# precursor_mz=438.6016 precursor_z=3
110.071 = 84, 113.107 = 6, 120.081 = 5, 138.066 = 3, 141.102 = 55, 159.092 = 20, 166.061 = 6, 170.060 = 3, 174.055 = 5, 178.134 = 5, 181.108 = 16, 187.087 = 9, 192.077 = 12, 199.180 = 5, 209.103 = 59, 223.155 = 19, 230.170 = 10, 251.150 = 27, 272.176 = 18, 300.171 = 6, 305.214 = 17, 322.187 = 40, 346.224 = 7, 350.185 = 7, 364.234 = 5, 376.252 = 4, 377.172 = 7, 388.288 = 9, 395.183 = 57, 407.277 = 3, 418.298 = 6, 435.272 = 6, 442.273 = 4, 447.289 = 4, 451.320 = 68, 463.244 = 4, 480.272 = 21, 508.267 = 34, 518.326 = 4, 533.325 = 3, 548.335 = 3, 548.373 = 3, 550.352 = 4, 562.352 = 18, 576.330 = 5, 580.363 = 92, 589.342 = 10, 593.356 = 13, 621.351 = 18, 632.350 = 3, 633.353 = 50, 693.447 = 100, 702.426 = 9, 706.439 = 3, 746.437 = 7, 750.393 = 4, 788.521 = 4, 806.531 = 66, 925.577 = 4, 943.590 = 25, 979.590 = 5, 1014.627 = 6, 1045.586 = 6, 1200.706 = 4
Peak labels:
110.071: H immonium
159.092: W immonium
181.108: int(AH-CO)
209.103: int(AH)
223.155: int(HL-CO)
251.150: int(HL)
272.176: a2
300.171: b2
305.214: whole tag
322.187: int(AHL)
364.234: int(HLI)
395.183: int(WAH)
435.272: int(AHLI)
451.320: y1
480.272: a4
508.267: b4
562.352: y2-H2O
580.363: y2
593.356: a5
621.351: b5
693.447: y3
788.521: y4-H2O
806.531: y4
925.577: y5-H2O
943.590: y5
1014.627: y6
1200.706: y7
Matches:
#1 LWAHLIEK(tmtpro) | very high, 99%
Monoisotopic mass: 1312.7828 Da; Mass error: +0.1 ppm; Explained intensity: 74%; Cleavages seen: 7 of 7; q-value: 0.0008; From protein: Methylmalonyl-CoA mutase, mitochondrial (Mmut, D3ZKG1); Organism: Rattus norvegicus; Measured neutral mass: 1312.783 Da

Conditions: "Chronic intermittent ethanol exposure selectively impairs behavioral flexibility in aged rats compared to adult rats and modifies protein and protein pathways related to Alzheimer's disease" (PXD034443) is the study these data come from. Species sampled: Rattus norvegicus. Recorded for this sample: material: hippocampus; time: young adult (8 weeks old at start); tmt mix: ethanol gavage and water gavage rats; fraction: 11. Cleaved with trypsin. The measurements were made on Q Exactive HF.